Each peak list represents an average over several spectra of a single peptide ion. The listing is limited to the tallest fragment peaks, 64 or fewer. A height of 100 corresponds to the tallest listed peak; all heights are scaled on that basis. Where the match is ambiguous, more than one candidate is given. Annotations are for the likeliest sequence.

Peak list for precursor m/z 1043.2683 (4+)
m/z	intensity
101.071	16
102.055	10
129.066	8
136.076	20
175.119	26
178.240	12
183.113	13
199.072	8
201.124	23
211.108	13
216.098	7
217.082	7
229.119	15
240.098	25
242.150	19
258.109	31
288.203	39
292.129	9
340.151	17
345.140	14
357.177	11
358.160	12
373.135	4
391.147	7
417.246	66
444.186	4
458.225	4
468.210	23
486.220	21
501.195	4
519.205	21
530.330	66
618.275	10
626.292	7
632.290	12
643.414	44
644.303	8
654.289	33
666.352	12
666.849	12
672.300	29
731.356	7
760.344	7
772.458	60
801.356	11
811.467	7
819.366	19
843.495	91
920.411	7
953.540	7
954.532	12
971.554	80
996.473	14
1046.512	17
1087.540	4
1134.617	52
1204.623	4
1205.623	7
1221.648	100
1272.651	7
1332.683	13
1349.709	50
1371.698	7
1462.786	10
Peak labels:
| m/z | ion |
|---|---|
| 175.119 | y1 +R |
| 288.203 | y2 +L |
| 417.246 | y3 +E |
| 530.330 | y4 +I |
| 643.414 | y5 +I |
| 772.458 | y6 +E |
| 843.495 | y7 +A |
| 971.554 | y8 +Q |
| 1134.617 | y9 +Y |
| 1221.648 | y10 +S |
| 1349.709 | y11 +Q |
| 1462.786 | y12 +L |
| 229.119 | b2 +EV |
| 358.160 | b3 +E |
| 486.220 | b4 +Q |
| 672.300 | b5 +W |
| 819.366 | b6 +F |
| 920.411 | b7 +T |
| 996.473 | b16^2 |
| 953.540 | y8-H2O |
| 954.532 | y8-NH3 |
| 1204.623 | y10-NH3 |
| 1332.683 | y11-NH3 |
| 666.352 | y11-H2O^2 |
| 666.849 | y11-NH3^2 |
| 211.108 | b2-H2O |
| 340.151 | b3-H2O |
| 468.210 | b4-H2O |
| 654.289 | b5-H2O |
| 801.356 | b6-H2O |
| 102.055 | a1 |
| 201.124 | a2 |
| 458.225 | a4 |
| 644.303 | a5 |
| 199.072 | SE-H2O internal |
| 216.098 | QS internal |
| 217.082 | SE internal |
| 240.098 | EQ-H2O internal |
| 242.150 | QL internal |
| 258.109 | EQ internal |
| 292.129 | YQ internal |
| 345.140 | SEQ internal |
| 357.177 | VEQ internal |
| 391.147 | SSSE internal |
| 444.186 | EQW internal |
| 101.071 | Imm-Q |
| 136.076 | Imm-Y |
Shortlist:
1) EVEQWFTTQTEELNKQVVSSSEQLQSYQAEIIELR | secure
Modified residues: none; Calculated mass: 4169.0441 Da; Intensity explained: 89%; Bonds covered: 19 of 34; Protein: Keratin, type I cuticular Ha1 (KRT31, Q15323); Location: 242-276

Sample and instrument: The sample derives from Homo sapiens. Ions fragmented via HCD.